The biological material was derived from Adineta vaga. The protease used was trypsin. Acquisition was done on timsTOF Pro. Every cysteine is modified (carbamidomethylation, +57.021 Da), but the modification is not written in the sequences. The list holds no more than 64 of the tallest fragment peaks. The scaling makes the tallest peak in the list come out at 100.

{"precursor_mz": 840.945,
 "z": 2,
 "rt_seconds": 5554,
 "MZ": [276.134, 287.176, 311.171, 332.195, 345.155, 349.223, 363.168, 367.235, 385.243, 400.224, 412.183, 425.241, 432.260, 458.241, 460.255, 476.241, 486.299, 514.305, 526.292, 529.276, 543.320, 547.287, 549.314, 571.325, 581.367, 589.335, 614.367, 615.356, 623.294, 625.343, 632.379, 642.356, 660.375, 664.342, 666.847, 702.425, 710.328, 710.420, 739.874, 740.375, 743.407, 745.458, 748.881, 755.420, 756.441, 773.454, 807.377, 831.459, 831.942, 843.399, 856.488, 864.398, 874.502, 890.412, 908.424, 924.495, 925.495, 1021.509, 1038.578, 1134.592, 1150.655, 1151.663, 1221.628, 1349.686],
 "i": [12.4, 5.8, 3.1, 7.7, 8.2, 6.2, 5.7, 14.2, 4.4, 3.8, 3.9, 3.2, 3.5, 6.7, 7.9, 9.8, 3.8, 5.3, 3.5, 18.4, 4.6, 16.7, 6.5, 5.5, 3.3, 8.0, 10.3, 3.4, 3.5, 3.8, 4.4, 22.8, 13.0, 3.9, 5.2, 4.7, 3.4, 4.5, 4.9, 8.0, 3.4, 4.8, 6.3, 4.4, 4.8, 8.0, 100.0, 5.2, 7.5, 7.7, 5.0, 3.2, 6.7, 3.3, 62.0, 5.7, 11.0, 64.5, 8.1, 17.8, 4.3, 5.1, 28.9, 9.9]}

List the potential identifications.
ALFQSILTPSFWDR (prob. 99%)

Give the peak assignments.
m/z 623.294: y4
m/z 710.328: y5 +S
m/z 807.377: y6 +P
m/z 908.424: y7 +T
m/z 1021.509: y8 +L
m/z 1134.592: y9 +I
m/z 1221.628: y10 +S
m/z 1349.686: y11 +Q
m/z 748.881: y12++ +F
m/z 332.195: b3 +ALF
m/z 460.255: b4 +Q
m/z 547.287: b5 +S
m/z 660.375: b6 +I
m/z 773.454: b7 +L
m/z 874.502: b8 +T
m/z 890.412: y7-H2O
m/z 739.874: y12-H2O++
m/z 529.276: b5-H2O
m/z 642.356: b6-H2O
m/z 856.488: b8-H2O
m/z 432.260: a4
m/z 632.379: a6
m/z 745.458: a7
m/z 831.942: parent-H2O++
m/z 276.134: int. FQ
m/z 345.155: int. FQS-H2O
m/z 363.168: int. FQS
m/z 740.375: y12-H2O++ isotope
Probably mixed in: EGKDVLLFIDNIFR [z=2] - y4 549.314, y5 664.342, y7 924.495, y9 1150.655